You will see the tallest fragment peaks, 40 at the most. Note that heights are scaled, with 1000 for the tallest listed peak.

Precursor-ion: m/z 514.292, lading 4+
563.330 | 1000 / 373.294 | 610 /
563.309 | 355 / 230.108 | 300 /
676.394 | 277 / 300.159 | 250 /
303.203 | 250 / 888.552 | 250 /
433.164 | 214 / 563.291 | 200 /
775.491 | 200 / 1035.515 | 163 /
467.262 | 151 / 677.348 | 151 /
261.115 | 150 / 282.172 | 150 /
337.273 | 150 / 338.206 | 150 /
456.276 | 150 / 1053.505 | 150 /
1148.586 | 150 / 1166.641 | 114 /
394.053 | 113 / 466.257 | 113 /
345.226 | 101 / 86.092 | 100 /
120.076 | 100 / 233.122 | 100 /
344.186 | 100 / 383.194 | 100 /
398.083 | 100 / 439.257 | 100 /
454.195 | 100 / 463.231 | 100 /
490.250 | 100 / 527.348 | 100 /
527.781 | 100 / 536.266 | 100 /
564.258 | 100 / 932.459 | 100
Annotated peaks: 303.203 is y3 +VGK; 466.257 is y4 +Y; 563.309 is y5 +P; 676.394 is y6 +L; 888.552 is y8 +LV; 564.258 is b5; 677.348 is b6 +I; 1053.505 is b9 +FTQ; 1035.515 is b9-18; 1148.586 is b10-18; 536.266 is a5; 456.276 is internal-TQIL; 86.092 is immonium L/I; 120.076 is immonium F
Hits:
1) TYIGEIFTQILVLPYVGK: 90%
Calculated mass: 2053.1500 Da; Protein match: Serpin B6 (SERPINB6, P35237); Residues: 209-226; Organism: Homo sapiens; Observed mass: 2053.139 Da

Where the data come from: The sample was sourced from Homo sapiens. Deep one-shot shotgun proteome profiling of an adult human dermal fibroblast cell line using a two-meter monolithic silica C18 capillary column without prefractionation. Triplicate measurements were merged to build a customised protein database for a project on iPS cells. Digestion protease: trypsin. The instrument used was TripleTOF 5600.